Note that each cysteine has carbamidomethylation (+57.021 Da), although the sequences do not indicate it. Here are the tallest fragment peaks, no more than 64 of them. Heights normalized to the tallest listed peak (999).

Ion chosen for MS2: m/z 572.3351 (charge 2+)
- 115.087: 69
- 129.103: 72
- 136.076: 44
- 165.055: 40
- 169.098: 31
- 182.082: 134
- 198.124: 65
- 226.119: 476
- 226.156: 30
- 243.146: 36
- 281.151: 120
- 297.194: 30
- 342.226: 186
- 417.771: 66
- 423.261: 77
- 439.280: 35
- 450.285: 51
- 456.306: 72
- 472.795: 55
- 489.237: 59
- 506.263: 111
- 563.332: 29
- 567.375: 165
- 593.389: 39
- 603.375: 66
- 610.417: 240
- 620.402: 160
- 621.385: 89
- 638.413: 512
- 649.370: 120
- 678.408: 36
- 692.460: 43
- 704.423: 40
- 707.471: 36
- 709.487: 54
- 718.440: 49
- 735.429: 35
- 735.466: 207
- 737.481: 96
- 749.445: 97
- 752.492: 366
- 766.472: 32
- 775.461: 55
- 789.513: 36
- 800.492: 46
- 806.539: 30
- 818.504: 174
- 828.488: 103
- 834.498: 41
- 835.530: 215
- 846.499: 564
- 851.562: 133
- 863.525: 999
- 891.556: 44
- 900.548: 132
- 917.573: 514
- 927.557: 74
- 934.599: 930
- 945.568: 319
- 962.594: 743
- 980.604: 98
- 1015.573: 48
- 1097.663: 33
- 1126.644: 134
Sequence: KGRPKAPQVY
Chance of being right: 99%
Mods: none
Elemental formula: C52H86N16O13
Calculated monoisotopic mass: 1142.6560 Da
Error: -0.3 ppm
Explained intensity: 69%
Backbone bonds with an ion: 8 of 9
Measured neutral mass: 1142.656 Da
Termini: one end was not made by the enzyme
Stretches of unproven order: G2-R3
Peak annotations:
- 115.087: 69 ?
- 129.103: 72 ?
- 136.076: 44 imm(Y)
- 165.055: 40 ?
- 169.098: 31 b2-17
- 182.082: 134 y1
- 198.124: 65 PQ-28 internal
- 226.119: 476 PQ internal
- 226.156: 30 PK internal
- 243.146: 36 ?
- 281.151: 120 y2
- 297.194: 30 PKA internal
- 342.226: 186 b3
- 417.771: 66 ?
- 423.261: 77 b8-18(2+)
- 439.280: 35 b4
- 450.285: 51 ?
- 456.306: 72 ?
- 472.795: 55 b9-18(2+)
- 489.237: 59 y4-17
- 506.263: 111 y4
- 563.332: 29 precursor-18(2+)
- 567.375: 165 b5
- 593.389: 39 ?
- 603.375: 66 ?
- 610.417: 240 a6
- 620.402: 160 b6-18
- 621.385: 89 b6-17
- 638.413: 512 b6
- 649.370: 120 ?
- 678.408: 36 ?
- 692.460: 43 ?
- 704.423: 40 ?
- 707.471: 36 a7
- 709.487: 54 ?
- 718.440: 49 b7-17
- 735.429: 35 ?
- 735.466: 207 b7
- 737.481: 96 ?
- 749.445: 97 ?
- 752.492: 366 ?
- 766.472: 32 ?
- 775.461: 55 ?
- 789.513: 36 ?
- 800.492: 46 ?
- 806.539: 30 ?
- 818.504: 174 ?
- 828.488: 103 ?
- 834.498: 41 ?
- 835.530: 215 a8
- 846.499: 564 b8-17
- 851.562: 133 ?
- 863.525: 999 b8
- 891.556: 44 ?
- 900.548: 132 ?
- 917.573: 514 ?
- 927.557: 74 ?
- 934.599: 930 a9
- 945.568: 319 b9-17
- 962.594: 743 b9
- 980.604: 98 ?
- 1015.573: 48 y9
- 1097.663: 33 ?
- 1126.644: 134 ?

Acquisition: Source species: Caenorhabditis elegans. Sample conditions: strain: syp-4::ha(ie29); gfp::cosa-1(meIs8); genotype: HA-tagged SYP-4, GFP-tagged COSA-1; material: meiotic nuclei from germline; time: young adult (48 hours after L1); medium: peptone-enriched nematode growth medium with E. coli OP50; treatment: bait: anti-HA antibody (SYP-4::HA); extract: anti-HA immunoprecipitation, in-gel digestion. The sample was digested using chymotrypsin.